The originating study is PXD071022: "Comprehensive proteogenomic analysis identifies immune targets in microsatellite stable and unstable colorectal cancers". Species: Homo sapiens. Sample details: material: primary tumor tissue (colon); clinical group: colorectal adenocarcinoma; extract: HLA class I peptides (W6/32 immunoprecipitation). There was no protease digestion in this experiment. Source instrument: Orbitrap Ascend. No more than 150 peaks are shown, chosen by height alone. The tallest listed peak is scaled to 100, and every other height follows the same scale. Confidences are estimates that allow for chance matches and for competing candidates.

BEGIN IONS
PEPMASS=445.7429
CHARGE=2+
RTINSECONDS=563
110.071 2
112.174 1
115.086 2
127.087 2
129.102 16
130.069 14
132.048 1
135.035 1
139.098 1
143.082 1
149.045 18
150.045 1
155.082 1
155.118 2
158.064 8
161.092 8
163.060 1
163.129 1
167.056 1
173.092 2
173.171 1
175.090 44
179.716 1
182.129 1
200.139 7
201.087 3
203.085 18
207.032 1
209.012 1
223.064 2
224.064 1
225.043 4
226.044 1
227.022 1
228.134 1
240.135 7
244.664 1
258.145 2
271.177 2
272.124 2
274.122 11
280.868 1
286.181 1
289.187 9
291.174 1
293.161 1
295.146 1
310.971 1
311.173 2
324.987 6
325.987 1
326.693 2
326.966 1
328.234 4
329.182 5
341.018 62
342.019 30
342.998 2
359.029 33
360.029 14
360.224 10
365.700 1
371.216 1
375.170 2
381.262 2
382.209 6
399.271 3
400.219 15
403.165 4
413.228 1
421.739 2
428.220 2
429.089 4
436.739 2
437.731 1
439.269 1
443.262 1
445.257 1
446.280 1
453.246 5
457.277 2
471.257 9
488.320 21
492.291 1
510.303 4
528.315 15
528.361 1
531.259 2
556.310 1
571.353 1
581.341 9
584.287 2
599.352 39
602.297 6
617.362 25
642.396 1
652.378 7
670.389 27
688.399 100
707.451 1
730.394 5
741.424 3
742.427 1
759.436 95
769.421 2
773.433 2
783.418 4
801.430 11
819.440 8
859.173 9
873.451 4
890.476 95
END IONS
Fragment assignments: 161.092 (y2 +AA); 289.187 (y3 +K); 360.224 (y4 +A); 488.320 (y5 +K); 244.664 (y5++); 617.362 (y6 +E); 688.399 (y7 +A); 759.436 (y8 +A); 203.085 (b2 +MA); 274.122 (b3 +A); 403.165 (b4 +E); 531.259 (b5 +K); 602.297 (b6 +A); 730.394 (b7 +K); 365.700 (b7++); 801.430 (b8 +A); 143.082 (y2-H2O); 271.177 (y3-H2O); 599.352 (y6-H2O); 670.389 (y7-H2O); 741.424 (y8-H2O); 371.216 (y8-H2O++); 584.287 (b6-H2O); 783.418 (b8-H2O); 175.090 (a2); 375.170 (a4); 773.433 (a8); 436.739 (prec-H2O++); 890.476 (prec); 173.092 (internal AE-CO); 200.139 (internal KA); 201.087 (internal AE); 240.135 (internal EK-H2O); 258.145 (internal EK); 272.124 (internal AAE); 311.173 (internal AEK-H2O); 328.234 (internal KAK); 329.182 (internal AEK); 399.271 (internal KAKA); 400.219 (internal AAEK); 457.277 (internal EKAK); 742.427 (y8-H2O M+1)
Leading candidate: MAAEKAKAA
Confidence: 99%
Molecular formula: C37H67N11O12S; Monoisotopic mass: 889.4691 Da; Precursor error: +2.4 ppm; Precursor neutral mass: 889.471 Da; Residues whose order the peaks leave open: none